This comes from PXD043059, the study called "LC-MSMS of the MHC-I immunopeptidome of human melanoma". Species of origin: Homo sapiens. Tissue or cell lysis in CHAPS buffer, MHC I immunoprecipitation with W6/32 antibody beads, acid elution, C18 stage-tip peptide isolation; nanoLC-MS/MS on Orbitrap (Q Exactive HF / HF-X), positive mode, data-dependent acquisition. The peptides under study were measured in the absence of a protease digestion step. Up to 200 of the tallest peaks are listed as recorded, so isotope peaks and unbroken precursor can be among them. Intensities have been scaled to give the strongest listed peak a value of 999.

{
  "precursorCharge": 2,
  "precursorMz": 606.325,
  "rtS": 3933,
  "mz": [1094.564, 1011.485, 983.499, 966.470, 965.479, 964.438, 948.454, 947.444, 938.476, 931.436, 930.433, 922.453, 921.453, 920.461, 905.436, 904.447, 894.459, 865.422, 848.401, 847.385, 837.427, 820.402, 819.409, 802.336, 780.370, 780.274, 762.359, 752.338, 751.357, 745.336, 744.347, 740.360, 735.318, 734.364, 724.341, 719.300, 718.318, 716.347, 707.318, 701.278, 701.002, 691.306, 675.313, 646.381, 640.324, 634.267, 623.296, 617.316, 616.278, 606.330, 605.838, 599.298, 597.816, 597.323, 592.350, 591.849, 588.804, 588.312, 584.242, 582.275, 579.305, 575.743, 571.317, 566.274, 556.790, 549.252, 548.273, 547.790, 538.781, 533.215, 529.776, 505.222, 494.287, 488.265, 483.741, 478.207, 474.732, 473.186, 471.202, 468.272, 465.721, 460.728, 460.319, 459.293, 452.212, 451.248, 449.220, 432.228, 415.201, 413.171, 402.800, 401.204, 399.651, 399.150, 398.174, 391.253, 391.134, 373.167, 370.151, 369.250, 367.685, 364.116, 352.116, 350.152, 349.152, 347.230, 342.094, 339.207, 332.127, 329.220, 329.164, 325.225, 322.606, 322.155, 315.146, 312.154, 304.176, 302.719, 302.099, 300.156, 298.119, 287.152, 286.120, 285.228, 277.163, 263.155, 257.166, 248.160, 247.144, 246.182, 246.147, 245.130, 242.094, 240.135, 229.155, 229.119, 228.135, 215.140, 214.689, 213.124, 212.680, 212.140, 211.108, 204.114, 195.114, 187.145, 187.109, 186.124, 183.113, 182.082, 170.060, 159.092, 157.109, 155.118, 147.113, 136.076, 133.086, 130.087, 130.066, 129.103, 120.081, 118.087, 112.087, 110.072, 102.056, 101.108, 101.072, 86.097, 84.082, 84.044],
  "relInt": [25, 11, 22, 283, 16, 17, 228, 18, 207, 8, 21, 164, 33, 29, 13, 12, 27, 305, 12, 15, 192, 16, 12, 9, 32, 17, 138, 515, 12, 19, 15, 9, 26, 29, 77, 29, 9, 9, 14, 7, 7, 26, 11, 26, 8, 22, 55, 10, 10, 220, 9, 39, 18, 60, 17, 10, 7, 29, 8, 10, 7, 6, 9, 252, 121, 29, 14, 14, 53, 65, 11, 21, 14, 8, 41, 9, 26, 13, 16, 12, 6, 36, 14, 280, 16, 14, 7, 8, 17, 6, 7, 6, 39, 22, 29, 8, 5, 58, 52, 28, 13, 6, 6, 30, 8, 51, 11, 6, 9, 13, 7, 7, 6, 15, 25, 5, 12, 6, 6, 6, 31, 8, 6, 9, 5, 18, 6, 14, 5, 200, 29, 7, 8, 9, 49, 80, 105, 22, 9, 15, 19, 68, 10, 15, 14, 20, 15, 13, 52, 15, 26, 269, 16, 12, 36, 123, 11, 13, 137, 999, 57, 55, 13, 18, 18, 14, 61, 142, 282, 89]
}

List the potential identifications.
RFFDGELTKV
Match confidence: 0.99

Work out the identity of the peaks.
imm(E-H2O) at 84.044, imm(K-NH3) at 84.082, imm(L/I) at 86.097, imm(K) at 101.108, imm(E) at 102.056, imm(R-NH3) at 112.087, y1+ at 118.087, imm(F) at 120.081, y2-NH3+ at 229.155, y2+ at 246.182, b2-NH3+ at 287.152, internal-GEL at 300.156, internal-DGE at 302.099, b2+ at 304.176, b5++ at 312.154, y3-H2O+ at 329.220, y3+ at 347.230, internal-GELT at 401.204, b3+ at 451.248, y4+ at 460.319, b8-H2O++ at 474.732, b8++ at 483.741, b9-H2O++ at 538.781, b9++ at 547.790, b4-NH3+ at 549.252, b4+ at 566.274, p-H2O++ at 597.323, p-NH3++ at 597.816, p++ at 606.330, b5+ at 623.296, y6+ at 646.381, a6+ at 724.341, b6-NH3+ at 735.318, b6+ at 752.338, a7+ at 837.427, b7-NH3+ at 848.401, b7+ at 865.422, a8+ at 938.476, b8-H2O+ at 948.454, b8+ at 966.470, b9+ at 1094.564

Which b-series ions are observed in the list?
b2, b3, b4, b5, b6, b7, b8 and b9.

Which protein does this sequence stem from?
Glucosamine-6-phosphate deaminase 1 (GNPDA1, P46926), residues 172 to 181.

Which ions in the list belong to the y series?
y1, y2, y3, y4 and y6.

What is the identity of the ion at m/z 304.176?
m/z 304.176, ion b2+, the first 2 residues (RF), charge 1+.